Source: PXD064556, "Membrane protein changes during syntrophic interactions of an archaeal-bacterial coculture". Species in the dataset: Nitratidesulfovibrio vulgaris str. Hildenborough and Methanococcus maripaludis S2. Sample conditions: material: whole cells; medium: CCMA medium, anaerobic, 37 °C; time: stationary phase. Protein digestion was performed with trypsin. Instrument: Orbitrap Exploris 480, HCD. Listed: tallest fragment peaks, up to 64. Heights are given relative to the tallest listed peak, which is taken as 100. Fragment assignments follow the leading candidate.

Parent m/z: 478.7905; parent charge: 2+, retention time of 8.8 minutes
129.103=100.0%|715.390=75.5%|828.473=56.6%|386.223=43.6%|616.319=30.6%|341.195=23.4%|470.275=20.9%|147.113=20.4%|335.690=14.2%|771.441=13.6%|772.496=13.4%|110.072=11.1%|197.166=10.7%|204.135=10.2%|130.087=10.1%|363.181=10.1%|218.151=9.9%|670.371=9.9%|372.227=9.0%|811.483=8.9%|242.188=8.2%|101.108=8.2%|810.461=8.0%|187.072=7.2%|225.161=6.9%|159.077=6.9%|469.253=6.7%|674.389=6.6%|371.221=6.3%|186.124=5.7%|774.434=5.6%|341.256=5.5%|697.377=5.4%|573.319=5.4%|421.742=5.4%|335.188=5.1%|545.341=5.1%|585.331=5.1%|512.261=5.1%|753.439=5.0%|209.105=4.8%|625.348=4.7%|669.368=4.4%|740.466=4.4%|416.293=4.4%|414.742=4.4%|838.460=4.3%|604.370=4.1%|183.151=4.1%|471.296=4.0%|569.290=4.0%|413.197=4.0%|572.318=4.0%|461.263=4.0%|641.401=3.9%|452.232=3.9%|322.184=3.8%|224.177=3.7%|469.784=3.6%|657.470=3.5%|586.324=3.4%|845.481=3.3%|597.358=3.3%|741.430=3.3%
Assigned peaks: 147.11 = y1; 204.14 = y2; 341.20 = y3; 469.25 = y4; 616.32 = y5; 715.39 = y6; 828.47 = y7; 414.74 = y7²⁺; 242.19 = b2; 341.26 = b3; 753.44 = b6; 810.46 = b7; 129.10 = y1-H2O; 130.09 = y1-NH3; 186.12 = y2-H2O; 452.23 = y4-NH3; 224.18 = b2-H2O; 225.16 = b2-NH3; 471.30 = b4-NH3; 101.11 = a1; 469.78 = parent-H2O²⁺; 470.28 = parent-NH3²⁺; 413.20 = int FQH; 512.26 = int VFQH; 110.07 = imm. H
Likeliest peptide: KLVFQHGK 99%
Modified residues: none
Precursor mass error: +6.4 ppm
Explained intensity: 61%
Cleavages seen: 7 of 7
Source protein: Lipoprotein (DVU_1582, Q72BQ2)
Protein positions: 230-237
Precursor neutral mass: 955.566 Da